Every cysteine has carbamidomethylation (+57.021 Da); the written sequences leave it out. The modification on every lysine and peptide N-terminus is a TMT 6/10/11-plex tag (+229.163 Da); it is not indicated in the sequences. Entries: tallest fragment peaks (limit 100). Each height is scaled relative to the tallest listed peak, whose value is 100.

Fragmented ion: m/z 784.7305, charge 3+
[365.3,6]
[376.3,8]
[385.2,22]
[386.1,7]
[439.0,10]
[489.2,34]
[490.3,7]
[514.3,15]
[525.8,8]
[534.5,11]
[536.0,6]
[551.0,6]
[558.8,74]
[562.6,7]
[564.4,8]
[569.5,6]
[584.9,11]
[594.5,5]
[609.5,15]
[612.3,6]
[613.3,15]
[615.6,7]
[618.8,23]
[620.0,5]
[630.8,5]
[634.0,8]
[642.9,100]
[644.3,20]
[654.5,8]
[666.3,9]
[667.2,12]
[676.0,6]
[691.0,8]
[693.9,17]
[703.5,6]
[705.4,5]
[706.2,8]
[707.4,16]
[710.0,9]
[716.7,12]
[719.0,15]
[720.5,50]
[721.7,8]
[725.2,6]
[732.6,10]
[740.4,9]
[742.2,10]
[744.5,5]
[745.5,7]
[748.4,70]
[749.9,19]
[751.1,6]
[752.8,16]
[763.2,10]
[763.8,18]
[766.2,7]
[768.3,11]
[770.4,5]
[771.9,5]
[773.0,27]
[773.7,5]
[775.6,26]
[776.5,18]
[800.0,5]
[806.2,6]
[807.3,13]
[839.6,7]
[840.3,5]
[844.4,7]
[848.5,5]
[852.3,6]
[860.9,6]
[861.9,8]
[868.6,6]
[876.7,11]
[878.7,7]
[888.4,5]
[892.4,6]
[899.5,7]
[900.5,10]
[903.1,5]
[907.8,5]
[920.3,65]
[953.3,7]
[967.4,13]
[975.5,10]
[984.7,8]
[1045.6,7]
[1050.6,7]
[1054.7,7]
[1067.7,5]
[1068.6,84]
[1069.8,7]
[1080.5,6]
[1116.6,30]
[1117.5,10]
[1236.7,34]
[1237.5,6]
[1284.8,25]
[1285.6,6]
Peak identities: 385.2 y3; 386.1 y3 isotope; 514.3 y4; 558.8 y10++; 594.5 y11++; 613.3 y5; 618.8 b9++; 642.9 y12++; 644.3 b4; 667.2 b10++; 807.3 b5; 920.3 b15++ or y8; 967.4 b6; 975.5 b16-H2O++; 984.7 b16++; 1068.6 b7; 1069.8 b7 isotope; 1116.6 y10; 1117.5 y10 isotope; 1236.7 b9; 1237.5 b9 isotope; 1284.8 y12
Plausible peptides:
* ADIDYCTPAPVGSYVEPLR (0.99)
Modifications: only the fixed ones
Calculated mass: 2351.1670 Da
Source protein: Diaminopimelate decarboxylase (PAPYR_2851, A0ABQ8UP92)
Position in protein: 20-38
Organism: Paratrimastix pyriformis
Neutral mass: 2351.170 Da
Specificity: one end was not made by the enzyme
Residues the ladder does not order: A1-D4, V11-Y14, P17-R19

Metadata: The sample derives from Paratrimastix pyriformis. Experimental condition: material: cells; tmt channels: differential centrifugation subcellular fractions (LOPIT). Protein cleavage by trypsin. Spectra were acquired by CID fragmentation; the instrument was Orbitrap Fusion. The fragment scans are low resolution (about ±0.5 m/z).